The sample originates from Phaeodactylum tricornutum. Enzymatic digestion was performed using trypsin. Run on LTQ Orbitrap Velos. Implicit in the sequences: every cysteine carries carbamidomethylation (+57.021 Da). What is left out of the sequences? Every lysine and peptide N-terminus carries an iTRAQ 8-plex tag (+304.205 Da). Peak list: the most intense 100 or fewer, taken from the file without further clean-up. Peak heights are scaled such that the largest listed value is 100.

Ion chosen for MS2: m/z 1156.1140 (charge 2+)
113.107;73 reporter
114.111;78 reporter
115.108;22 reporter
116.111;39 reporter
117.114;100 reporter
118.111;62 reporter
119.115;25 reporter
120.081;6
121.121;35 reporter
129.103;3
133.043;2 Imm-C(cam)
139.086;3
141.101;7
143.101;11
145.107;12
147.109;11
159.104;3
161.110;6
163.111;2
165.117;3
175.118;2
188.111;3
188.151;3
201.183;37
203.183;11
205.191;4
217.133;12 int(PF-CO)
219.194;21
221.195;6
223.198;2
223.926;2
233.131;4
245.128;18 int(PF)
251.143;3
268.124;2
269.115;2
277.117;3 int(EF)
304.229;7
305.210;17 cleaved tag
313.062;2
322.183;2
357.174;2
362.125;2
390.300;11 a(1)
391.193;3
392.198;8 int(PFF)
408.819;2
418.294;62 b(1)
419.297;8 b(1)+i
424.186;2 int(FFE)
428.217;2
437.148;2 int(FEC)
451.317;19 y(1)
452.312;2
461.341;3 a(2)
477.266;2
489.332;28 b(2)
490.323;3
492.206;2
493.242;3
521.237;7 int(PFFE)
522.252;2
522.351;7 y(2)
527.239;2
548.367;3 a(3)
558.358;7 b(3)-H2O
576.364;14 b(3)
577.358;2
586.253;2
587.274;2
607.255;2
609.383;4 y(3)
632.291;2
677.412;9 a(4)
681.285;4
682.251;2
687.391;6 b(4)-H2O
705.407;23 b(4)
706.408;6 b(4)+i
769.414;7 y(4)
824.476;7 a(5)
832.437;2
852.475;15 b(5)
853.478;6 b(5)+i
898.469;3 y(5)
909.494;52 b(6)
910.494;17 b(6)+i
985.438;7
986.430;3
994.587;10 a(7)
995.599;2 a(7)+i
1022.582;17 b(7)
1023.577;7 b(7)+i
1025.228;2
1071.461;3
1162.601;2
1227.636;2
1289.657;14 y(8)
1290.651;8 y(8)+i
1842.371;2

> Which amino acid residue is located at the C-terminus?
Residue: lysine (K).

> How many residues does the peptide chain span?
15 residues in total.

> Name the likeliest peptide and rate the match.
  LASEFGIPFFECSAK | 99%

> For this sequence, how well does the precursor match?
The expected m/z is 1156.1163, making the error -2.0 ppm.